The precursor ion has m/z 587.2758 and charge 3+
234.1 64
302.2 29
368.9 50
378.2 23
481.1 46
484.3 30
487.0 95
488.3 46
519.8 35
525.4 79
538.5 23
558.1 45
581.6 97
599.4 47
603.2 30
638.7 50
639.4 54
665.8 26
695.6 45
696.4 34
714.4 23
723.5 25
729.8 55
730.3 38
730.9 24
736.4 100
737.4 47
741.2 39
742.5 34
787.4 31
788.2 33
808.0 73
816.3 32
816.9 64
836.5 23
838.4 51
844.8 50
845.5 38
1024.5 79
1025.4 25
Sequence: ADDGPREPWHDLHSK
Probability: 99%
Close rivals: none in contention
Modified residues: none
Chemical formula: C76H110N24O25
Calculated mass: 1758.8074 Da
Error: -1.0 ppm
Measured neutral mass: 1758.806 Da
Peak identities: y2 234.1, y4 484.3, y5 599.4, y6 736.4, y12++ 729.8, y12+++ 487.0, y13++ 787.4, y13+++ 525.4, y14++ 844.8, b3 302.2, b7 741.2, b8 838.4, b9 1024.5, b11++ 638.7, b12++ 695.6, y6 iso1 737.4, b9 iso1 1025.4

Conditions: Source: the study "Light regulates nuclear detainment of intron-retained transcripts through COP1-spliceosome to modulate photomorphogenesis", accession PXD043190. The origin of the sample is Arabidopsis thaliana. Experimental condition: genotype: DCS6 overexpression (YFP tag); treatment: immunoprecipitation bait DCS6 (YFP tag). Digest: trypsin. Fragmentation: HCD; instrument: Orbitrap Fusion. Fragments were measured at unit resolution, so match them within 0.5 m/z.